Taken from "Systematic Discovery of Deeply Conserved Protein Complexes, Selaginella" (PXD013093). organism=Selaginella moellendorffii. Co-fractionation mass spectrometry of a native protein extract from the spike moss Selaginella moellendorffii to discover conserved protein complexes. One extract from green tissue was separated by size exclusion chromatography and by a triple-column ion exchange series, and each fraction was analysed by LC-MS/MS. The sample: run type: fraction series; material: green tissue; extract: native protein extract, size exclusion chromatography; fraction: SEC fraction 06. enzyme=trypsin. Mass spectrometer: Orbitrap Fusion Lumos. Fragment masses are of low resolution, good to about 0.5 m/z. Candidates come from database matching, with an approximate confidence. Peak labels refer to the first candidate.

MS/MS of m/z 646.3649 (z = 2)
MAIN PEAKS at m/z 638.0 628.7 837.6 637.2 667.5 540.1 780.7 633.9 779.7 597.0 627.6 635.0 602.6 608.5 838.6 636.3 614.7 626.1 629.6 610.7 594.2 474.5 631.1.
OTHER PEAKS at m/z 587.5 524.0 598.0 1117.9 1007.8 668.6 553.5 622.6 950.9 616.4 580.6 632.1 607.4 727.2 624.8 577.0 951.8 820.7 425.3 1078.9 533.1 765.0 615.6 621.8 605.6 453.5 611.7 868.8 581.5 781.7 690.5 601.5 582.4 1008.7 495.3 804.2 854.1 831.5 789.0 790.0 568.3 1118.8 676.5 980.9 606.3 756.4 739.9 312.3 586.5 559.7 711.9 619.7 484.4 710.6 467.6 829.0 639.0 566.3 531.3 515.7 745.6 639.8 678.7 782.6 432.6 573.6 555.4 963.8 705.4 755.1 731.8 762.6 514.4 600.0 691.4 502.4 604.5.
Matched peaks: y2 at 312.3; y3 at 425.3; a6 at 484.4; y11++ at 540.1; y5 at 553.5; y12++ at 597.0; prec-H2O++ at 637.2; y6 at 667.5; y6 isotope at 668.6; y7-H2O at 762.6; y7 at 780.7; y7 isotope at 781.7; y8 at 837.6; y8 isotope at 838.6; y9 at 950.9; b11-NH3 at 963.8; y10 at 1007.8; y10 isotope at 1008.7; y11 at 1078.9; b12 at 1117.9; b12 isotope at 1118.8
Putative peptide: VNAGLGINGAIHR
How sure: 99%
Close rivals: -
Chemical formula: C55H94N20O16; Precursor error: -0.3 ppm; Share of listed intensity explained: 31%; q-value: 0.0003; Stretches of unproven order: G9-A10